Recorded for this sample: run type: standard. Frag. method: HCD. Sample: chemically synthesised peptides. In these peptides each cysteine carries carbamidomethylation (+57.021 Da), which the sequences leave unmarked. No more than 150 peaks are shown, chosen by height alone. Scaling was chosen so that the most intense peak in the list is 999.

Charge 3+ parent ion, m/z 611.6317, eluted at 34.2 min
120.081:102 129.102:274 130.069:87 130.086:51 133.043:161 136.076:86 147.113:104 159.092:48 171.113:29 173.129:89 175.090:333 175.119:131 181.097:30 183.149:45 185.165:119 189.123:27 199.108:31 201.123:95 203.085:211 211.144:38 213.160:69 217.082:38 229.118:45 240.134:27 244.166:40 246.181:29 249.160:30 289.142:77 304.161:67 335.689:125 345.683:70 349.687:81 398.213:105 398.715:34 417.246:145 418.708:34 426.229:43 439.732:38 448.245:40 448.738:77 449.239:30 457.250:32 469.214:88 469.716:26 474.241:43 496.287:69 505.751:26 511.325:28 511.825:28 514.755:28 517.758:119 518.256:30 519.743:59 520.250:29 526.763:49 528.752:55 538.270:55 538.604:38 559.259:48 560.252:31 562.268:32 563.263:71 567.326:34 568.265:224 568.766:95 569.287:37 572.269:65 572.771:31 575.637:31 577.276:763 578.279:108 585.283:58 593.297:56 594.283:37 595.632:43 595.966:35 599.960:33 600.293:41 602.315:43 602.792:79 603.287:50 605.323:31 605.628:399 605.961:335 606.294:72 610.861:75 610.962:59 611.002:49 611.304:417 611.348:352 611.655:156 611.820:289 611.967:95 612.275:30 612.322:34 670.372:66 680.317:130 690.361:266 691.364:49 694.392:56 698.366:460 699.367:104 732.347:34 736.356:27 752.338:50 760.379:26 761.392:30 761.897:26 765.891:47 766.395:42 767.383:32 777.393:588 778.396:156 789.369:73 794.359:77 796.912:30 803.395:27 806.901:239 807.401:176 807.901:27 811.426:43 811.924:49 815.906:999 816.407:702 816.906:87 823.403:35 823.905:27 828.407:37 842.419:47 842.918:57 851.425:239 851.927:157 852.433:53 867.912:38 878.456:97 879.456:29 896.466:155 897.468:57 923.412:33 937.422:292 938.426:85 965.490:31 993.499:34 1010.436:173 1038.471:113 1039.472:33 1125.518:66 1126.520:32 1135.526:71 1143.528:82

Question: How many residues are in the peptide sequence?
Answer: It has 15 residues.

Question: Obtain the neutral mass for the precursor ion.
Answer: 1831.873 Da, obtained as 3 × (m/z − 1.00728).

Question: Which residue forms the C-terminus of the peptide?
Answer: R, that is, arginine.

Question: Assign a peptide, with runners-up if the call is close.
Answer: MAPRELPTCSICLER
P(correct): 99%

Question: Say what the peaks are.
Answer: 133.043 (Imm-C(cam)) | 171.113 (PT-CO internal) | 173.129 (SI-CO internal) | 175.090 (a2) | 175.119 (y1) | 181.097 (PT-H2O internal) | 183.149 (LP-CO internal) | 199.108 (PT internal) | 201.123 (SI internal) | 203.085 (b2) | 211.144 (LP internal) | 289.142 (y4(2+)) | 304.161 (y2) | 345.683 (y5(2+)) | 349.687 (b6(2+)) | 398.213 (b7(2+)) | 398.715 (b7(2+) isotope) | 417.246 (y3) | 439.732 (b8-H2O(2+)) | 448.738 (b8(2+)) | 449.239 (b8(2+) isotope) | 469.214 (y7(2+)) | 469.716 (y7(2+) isotope) | 474.241 (SICL internal) | 496.287 (PREL internal) | 519.743 (y8(2+)) | 528.752 (b9(2+)) | 560.252 (y4-NH3) | 563.263 (b10-H2O(2+)) | 568.265 (y9(2+)) | 568.766 (y9(2+) isotope) | 572.269 (b10(2+)) | 572.771 (b10(2+) isotope) | 577.276 (y4) | 578.279 (y4 isotope) | 585.283 (b5) | 605.628 (prec-H2O(3+)) | 605.961 (prec-H2O(3+) isotope) | 606.294 (prec-H2O(3+) 2nd isotope) | 670.372 (a6) | 690.361 (y5) | 691.364 (y5 isotope) | 694.392 (PRELPT internal) | 698.366 (b6) | 699.367 (b6 isotope) | 767.383 (y12(2+)) | 777.393 (y6) | 778.396 (y6 isotope) | 806.901 (y13-H2O(2+)) | 807.401 (y13-H2O(2+) isotope) | 807.901 (y13-H2O(2+) 2nd isotope) | 815.906 (y13(2+)) | 816.407 (y13(2+) isotope) | 816.906 (y13(2+) 2nd isotope) | 842.419 (y14-H2O(2+)) | 842.918 (y14-NH3(2+)) | 851.425 (y14(2+)) | 851.927 (y14(2+) isotope) | 852.433 (y14(2+) 2nd isotope) | 878.456 (b8-H2O) | 879.456 (b8-H2O isotope) | 896.466 (b8) | 897.468 (b8 isotope) | 937.422 (y7) | 938.426 (y7 isotope) | 1038.471 (y8) | 1039.472 (y8 isotope) | 1125.518 (b10-H2O) | 1126.520 (b10-H2O isotope) | 1135.526 (y9) | 1143.528 (b10)